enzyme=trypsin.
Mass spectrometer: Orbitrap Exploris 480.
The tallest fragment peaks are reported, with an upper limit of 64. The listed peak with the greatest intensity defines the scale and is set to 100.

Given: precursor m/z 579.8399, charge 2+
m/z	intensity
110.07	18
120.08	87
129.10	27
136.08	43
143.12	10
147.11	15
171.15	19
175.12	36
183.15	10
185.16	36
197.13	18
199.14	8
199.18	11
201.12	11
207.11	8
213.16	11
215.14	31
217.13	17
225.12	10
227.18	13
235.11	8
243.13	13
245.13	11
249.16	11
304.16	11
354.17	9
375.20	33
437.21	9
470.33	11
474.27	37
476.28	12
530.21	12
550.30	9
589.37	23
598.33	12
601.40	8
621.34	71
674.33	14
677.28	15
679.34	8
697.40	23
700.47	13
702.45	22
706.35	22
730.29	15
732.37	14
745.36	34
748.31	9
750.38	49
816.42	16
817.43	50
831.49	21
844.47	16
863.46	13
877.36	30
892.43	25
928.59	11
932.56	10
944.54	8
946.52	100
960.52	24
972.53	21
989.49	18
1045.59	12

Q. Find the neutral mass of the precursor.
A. M = (m/z − 1.00728) × 2 = 1157.665 Da.

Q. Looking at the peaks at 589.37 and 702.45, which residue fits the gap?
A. Peak-to-peak difference 113.08; matches leucine or isoleucine (L/I), residue mass 113.08.

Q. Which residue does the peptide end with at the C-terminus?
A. Arginine [R].

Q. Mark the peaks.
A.
y1 +R 175.12
y4 +TLS 476.28
y5 +L 589.37
y6 +L 702.45
y7 +E 831.49
y8 +D 946.52
y9 +V 1045.59
b2 +LV 213.16
a2 185.16

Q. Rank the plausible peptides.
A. {"LVDELLTLSR": "99%"}

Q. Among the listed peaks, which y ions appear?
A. y1, y4, y5, y6, y7, y8 and y9.